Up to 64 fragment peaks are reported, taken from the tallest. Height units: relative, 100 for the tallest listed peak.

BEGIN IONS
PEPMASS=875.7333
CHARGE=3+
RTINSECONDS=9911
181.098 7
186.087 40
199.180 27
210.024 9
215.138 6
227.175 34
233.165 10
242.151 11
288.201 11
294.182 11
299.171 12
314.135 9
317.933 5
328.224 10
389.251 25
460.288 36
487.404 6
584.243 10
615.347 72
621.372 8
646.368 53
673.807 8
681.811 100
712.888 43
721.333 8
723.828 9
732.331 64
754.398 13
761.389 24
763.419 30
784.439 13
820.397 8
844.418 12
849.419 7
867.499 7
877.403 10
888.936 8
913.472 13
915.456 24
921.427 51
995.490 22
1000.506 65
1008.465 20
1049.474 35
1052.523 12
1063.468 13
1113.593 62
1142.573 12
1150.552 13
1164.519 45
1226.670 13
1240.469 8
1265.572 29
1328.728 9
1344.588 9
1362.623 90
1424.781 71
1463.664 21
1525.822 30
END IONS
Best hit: GQLQFDMWGVTPTDQC[Carbamidomethyl]DWATLR, 0.99
Modified residues: carbamidomethylation on C16; Molecular formula: C115H169N31O36S2; Cleavages seen: 14 of 21; Protein's organism: Caenorhabditis elegans; Order taken from the database: G1-Q2, Q4-G9, L21-R22
Ion assignments:
| m/z | ion |
|---|---|
| 186.087 | b2 |
| 215.138 | int. TL |
| 242.151 | int. QL |
| 288.201 | y2 |
| 299.171 | b3 |
| 314.135 | int. PTD |
| 389.251 | y3 |
| 460.288 | y4 |
| 646.368 | y5 |
| 681.811 | y11++ |
| 723.828 | y12-NH3++ |
| 732.331 | y12++ |
| 761.389 | y6 |
| 921.427 | y7 |
| 1049.474 | y8 |
| 1063.468 | b9 |
| 1164.519 | y9 |
| 1265.572 | y10 |
| 1344.588 | y11-H2O |
| 1362.623 | y11 |
| 1463.664 | y12 |

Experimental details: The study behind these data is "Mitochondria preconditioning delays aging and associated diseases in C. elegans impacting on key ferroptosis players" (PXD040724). The material is from Caenorhabditis elegans. Digestion was done with trypsin. Recorded on Q Exactive.